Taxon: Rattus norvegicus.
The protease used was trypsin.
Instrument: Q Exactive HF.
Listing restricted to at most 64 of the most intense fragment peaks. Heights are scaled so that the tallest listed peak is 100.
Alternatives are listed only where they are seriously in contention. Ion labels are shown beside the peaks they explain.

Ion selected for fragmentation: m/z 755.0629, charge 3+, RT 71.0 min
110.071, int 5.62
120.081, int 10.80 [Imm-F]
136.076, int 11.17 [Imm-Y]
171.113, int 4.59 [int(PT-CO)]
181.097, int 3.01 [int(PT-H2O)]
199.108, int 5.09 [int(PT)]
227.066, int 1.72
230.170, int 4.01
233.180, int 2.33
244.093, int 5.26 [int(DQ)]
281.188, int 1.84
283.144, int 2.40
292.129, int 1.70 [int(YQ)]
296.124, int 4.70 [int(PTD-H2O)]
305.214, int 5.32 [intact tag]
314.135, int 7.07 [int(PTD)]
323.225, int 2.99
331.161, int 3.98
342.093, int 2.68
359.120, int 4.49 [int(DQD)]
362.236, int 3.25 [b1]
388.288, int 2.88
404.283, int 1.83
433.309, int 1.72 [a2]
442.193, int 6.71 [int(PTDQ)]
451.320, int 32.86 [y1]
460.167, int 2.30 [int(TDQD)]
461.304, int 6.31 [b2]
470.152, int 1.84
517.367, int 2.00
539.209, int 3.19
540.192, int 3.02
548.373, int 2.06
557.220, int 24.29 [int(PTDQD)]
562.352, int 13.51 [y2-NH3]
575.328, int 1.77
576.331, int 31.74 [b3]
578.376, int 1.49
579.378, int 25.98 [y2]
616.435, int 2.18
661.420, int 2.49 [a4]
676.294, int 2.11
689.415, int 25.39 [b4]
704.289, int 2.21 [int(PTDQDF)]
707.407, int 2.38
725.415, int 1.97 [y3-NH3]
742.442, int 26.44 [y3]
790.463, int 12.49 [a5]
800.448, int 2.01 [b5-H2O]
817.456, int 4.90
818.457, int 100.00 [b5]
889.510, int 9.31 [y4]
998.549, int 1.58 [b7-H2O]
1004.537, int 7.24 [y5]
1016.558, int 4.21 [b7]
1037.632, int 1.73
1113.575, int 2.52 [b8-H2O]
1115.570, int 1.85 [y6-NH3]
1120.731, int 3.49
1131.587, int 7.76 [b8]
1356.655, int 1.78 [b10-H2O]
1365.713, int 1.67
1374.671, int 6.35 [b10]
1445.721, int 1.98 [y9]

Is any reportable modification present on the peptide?
Yes, the peptide has a TMTpro tag on the N-terminus and a TMTpro tag on K14.

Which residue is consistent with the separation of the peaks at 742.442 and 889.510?
Delta = 147.068; match: phenylalanine (F) (residue mass 147.068).

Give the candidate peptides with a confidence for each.
1) [TMTpro]-GVDLEPTDQDFYQK[TMTpro] - 0.99

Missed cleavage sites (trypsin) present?
No site was missed.

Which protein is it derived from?
G protein-coupled receptor kinase 6 (Grk6, P97711), residues 488 to 501 (not unique: other genes encoding it, 1).

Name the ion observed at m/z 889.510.
m/z 889.510 represents y4, namely the last 4 residues (FYQK), charge 1+.